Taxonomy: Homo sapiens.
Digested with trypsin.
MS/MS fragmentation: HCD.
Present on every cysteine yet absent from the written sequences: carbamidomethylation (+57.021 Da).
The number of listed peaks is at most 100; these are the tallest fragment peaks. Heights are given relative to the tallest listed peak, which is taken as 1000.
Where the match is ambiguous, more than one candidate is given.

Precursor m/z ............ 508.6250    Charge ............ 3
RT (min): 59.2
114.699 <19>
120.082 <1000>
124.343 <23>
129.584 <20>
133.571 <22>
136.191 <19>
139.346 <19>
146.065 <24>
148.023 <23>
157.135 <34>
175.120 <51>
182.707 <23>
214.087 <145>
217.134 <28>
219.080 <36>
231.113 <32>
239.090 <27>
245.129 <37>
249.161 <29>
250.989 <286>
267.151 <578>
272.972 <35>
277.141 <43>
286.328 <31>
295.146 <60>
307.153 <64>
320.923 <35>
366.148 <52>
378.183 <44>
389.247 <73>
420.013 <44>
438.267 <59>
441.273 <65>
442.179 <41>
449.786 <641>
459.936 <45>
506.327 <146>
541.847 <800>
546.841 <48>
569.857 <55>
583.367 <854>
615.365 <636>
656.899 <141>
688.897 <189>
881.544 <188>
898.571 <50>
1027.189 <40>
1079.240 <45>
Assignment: FFM[Oxidation]AIPFIRPLR, probability 0.99
Formula: C75H114N18O14S
Share of listed intensity explained: 81%
Cleavages seen: 6 of 11
Neutral mass: 1522.853 Da
What each peak is:
| m/z | ion |
|---|---|
| 175.12 | y1 |
| 898.57 | y7 |
| 449.79 | y7²⁺ |
| 506.33 | y8²⁺ |
| 541.85 | y9²⁺ |
| 615.37 | y10²⁺ |
| 688.90 | y11²⁺ |
| 295.15 | b2 |
| 442.18 | b3 |
| 881.54 | y7-NH3 |
| 441.27 | y7-NH3²⁺ |
| 583.37 | y10-CH4SO²⁺ |
| 656.90 | y11-CH4SO²⁺ |
| 378.18 | b3-CH4SO |
| 267.15 | a2 |
| 217.13 | internal PF-CO |
| 219.08 | internal M[Oxidation]A |
| 245.13 | internal PF |
| 366.15 | internal FM[Oxidation]A |
| 120.08 | F immonium |